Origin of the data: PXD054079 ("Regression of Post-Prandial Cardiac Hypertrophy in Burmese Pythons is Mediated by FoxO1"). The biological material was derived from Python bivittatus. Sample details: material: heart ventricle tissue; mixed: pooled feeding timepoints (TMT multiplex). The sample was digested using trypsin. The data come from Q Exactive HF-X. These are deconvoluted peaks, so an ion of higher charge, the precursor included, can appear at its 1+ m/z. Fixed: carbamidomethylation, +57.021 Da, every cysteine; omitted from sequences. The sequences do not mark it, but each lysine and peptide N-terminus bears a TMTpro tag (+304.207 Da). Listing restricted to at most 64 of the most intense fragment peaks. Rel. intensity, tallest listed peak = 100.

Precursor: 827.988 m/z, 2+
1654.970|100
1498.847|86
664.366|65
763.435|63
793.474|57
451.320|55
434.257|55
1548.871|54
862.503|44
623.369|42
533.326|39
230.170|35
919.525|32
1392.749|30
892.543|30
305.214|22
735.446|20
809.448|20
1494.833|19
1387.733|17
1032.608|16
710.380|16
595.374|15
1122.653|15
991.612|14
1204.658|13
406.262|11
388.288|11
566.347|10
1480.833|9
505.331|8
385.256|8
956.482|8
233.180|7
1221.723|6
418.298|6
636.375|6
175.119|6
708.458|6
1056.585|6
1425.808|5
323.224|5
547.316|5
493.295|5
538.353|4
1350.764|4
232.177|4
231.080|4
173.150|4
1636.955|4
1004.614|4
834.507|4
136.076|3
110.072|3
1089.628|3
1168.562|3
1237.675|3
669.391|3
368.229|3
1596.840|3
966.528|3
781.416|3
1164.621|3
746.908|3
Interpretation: EVMVVGIGDK - 99%
PTMs: only the fixed ones | Elemental formula: C61[13C]14H129N13[15N]4O21S | Protein: ATP synthase subunit gamma (ATP5F1C, A0A9F2R707) | Species: Python bivittatus | Precursor neutral mass: 1653.961 Da | Residues the ladder does not order: none
Explained peaks:
451.320 y1
566.347 y2
623.369 y3
793.474 y5
892.543 y6
991.612 y7
1122.653 y8
1221.723 y9
434.257 b1
533.326 b2
664.366 b3
763.435 b4
862.503 b5
919.525 b6
1032.608 b7
1089.628 b8
1204.658 b9
406.262 a1
505.331 a2
636.375 a3
834.507 a5
1004.614 a7
1654.970 parent
305.214 whole tag